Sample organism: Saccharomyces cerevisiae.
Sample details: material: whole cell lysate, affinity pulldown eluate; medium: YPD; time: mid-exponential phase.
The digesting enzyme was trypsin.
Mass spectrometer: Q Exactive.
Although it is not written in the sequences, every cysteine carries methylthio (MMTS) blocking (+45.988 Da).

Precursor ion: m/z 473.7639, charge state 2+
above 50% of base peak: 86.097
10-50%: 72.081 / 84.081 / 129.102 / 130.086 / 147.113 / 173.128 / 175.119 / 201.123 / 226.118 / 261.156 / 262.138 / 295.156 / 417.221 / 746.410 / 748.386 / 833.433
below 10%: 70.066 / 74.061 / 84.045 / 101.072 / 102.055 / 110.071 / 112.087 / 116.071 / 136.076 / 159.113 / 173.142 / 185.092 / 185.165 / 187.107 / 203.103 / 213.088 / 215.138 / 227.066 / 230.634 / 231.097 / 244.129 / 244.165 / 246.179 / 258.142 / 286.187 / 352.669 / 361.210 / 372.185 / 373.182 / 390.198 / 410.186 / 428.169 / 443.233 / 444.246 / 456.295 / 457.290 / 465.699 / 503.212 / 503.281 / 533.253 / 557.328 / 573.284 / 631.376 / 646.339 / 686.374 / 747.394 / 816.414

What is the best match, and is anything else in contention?
1. LSDKIENK: firm, 99%

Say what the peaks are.
84.045: E-H2O immonium
84.081: K-NH3 immonium
86.097: L/I immonium
102.055: E immonium
129.102: y1-H2O
130.086: y1-NH3
147.113: y1
173.128: a2
201.123: b2
244.129: y2-NH3
261.156: y2
372.185: y3-H2O
390.198: y3
417.221: y7++
444.246: b4
503.281: y4
557.328: b5
631.376: y5
686.374: b6
746.410: y6
816.414: y7-NH3
833.433: y7

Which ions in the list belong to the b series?
b2, b4, b5 and b6.

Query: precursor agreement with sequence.
The m/z should be 473.7638 in theory, so the error is +0.1 ppm.